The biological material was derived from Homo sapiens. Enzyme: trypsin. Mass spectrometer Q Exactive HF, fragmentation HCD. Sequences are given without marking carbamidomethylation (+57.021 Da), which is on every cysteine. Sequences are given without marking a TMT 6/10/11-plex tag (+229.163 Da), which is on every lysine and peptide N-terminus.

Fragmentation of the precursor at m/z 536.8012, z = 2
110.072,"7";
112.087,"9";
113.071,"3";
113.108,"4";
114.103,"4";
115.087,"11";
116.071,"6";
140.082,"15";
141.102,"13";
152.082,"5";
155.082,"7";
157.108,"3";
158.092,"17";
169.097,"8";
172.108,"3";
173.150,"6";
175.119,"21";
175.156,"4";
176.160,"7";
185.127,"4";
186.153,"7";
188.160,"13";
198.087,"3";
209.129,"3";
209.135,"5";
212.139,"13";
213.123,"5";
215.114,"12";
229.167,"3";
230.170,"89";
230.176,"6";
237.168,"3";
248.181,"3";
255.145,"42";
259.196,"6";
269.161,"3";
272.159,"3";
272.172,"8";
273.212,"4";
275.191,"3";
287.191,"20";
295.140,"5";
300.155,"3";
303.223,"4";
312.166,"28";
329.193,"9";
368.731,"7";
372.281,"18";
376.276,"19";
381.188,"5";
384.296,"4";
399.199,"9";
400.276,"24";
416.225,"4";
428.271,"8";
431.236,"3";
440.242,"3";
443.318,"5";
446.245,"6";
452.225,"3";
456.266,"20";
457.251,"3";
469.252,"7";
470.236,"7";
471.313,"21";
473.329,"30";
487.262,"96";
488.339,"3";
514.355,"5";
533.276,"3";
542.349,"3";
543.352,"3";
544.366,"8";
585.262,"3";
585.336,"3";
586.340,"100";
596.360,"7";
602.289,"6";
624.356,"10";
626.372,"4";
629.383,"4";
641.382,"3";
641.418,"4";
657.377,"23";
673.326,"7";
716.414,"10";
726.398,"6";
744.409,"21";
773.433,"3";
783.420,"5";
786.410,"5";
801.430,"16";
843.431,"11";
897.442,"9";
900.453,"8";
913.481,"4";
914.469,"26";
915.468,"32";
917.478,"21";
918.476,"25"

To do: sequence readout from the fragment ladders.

Neutral precursor mass: 1071.588 Da, from m/z 536.8012 at charge 2+.

Reading the y ions from the C-terminus, with water plus a proton (19.018) as the start:
y1 175.119: +156.101 = R
y2 272.172: +97.053 = P
y3 329.193: +57.021 = G
y4 416.225: +87.032 = S
y5 487.262: +71.037 = A
y6 602.289: +115.027 = D
y7 673.326: +71.037 = A
y8 786.410: +113.084 = L/I
Delta mass, final y ion to intact peptide (MH+): 286.19 = G with the terminal +229.16

Stepping through the b ions from the N-terminus, beginning from a proton (1.007):
b1 287.191: +286.184 = G with the terminal +229.16
b2 400.276: +113.085 = L/I
b3 471.313: +71.037 = A
b4 586.340: +115.027 = D
b5 657.377: +71.037 = A
b6 744.409: +87.032 = S
b7 801.430: +57.021 = G
MH+ - H2O - last b ion: 253.15 = a gap, perhaps P + R

The spectrum is assigned to GLADASGPR, calculated mass 1071.588 Da. The steps do not tell L from I, so the letters chosen there are not shown by the ladders.

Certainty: confident
Peaks accounted for: 586.340: b4, 487.262: y5, 230.170: cleaved tag, 255.145: y2-NH3, 312.166: y3-NH3, 400.276: b2, 657.377: b5, 175.119: y1, 744.409: b6, 471.313: b3, 287.191: b1, 372.281: a2, 158.092: y1-NH3, 801.430: b7, 716.414: a6, 329.193: y3, 112.087: imm(R-NH3), 399.199: y4-NH3, 272.172: y2, 673.326: y7, 155.082: GP internal, 469.252: y5-H2O, 470.236: y5-NH3, 726.398: b6-H2O, 602.289: y6, 259.196: a1, 786.410: y8, 443.318: a3, 783.420: b7-H2O, 185.127: LA internal, 629.383: a5, 416.225: y4, 773.433: a7, 585.262: y6-NH3, 157.108: y1-H2O, 300.155: LAD internal